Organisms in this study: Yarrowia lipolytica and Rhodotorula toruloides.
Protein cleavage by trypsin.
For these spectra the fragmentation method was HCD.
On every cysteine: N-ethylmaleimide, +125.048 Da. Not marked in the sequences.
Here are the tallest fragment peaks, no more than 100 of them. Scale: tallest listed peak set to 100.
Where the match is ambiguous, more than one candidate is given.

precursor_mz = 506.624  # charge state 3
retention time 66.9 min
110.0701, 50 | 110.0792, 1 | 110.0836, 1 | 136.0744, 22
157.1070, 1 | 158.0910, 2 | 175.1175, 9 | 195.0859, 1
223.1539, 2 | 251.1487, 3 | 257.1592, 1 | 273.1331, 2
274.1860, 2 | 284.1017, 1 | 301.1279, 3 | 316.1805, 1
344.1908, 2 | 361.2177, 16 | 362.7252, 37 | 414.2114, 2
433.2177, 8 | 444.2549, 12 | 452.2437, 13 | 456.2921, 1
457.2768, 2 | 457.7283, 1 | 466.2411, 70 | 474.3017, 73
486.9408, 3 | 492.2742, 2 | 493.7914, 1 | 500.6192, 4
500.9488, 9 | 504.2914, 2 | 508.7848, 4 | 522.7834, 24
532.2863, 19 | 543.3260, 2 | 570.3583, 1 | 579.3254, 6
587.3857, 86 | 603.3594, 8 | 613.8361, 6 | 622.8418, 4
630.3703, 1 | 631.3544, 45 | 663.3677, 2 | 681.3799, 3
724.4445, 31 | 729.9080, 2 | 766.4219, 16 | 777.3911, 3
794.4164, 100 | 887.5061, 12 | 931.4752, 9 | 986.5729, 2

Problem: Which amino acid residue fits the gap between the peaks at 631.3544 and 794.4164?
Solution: That is a gap of 163.0620, so it matches tyrosine (Y) (residue mass 163.0633).

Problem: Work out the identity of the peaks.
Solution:
* 175.12 = y1 +R
* 274.19 = y2 +V
* 361.22 = y3 +S
* 474.30 = y4 +L
* 587.39 = y5 +L
* 724.44 = y6 +H
* 362.73 = y6^2
* 887.51 = y7 +Y
* 444.25 = y7^2
* 986.57 = y8 +V
* 493.79 = y8^2
* 543.33 = y9^2 +V
* 681.38 = y11^2 +FE
* 433.22 = b3 +RFE
* 532.29 = b4 +V
* 631.35 = b5 +V
* 316.18 = b5^2
* 794.42 = b6 +Y
* 931.48 = b7 +H
* 466.24 = b7^2
* 522.78 = b8^2 +L
* 579.33 = b9^2 +L
* 622.84 = b10^2 +S
* 157.11 = y1-18
* 158.09 = y1-17
* 257.16 = y2-17
* 344.19 = y3-17
* 456.29 = y4-18
* 457.28 = y4-17
* 570.36 = y5-17
* 777.39 = b6-17
* 457.73 = b7-17^2
* 613.84 = b10-18^2
* 663.37 = b11-18^2
* 504.29 = a4
* 603.36 = a5
* 766.42 = a6
* 500.62 = p-18^3
* 500.95 = p-17^3
* 223.15 = int. HL-28
* 251.15 = int. HL
* 273.13 = int. YH-28
* 301.13 = int. YH
* 414.21 = int. YHL
* 110.07 = imm H
* 136.07 = imm Y

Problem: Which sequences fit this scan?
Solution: RFEVVYHLLSVR (confidence 99%)

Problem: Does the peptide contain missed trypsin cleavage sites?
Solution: The number of missed sites is 1: after R1.

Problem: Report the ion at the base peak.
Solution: The signal at m/z 794.4164 is annotated b6: the first 6 residues (RFEVVY), charge 1+.

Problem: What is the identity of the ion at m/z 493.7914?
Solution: What appears at m/z 493.7914 is y8^2, namely the last 8 residues (VYHLLSVR), charge 2+.

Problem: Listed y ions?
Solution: y1, y2, y3, y4, y5, y6, y7, y8, y9 and y11.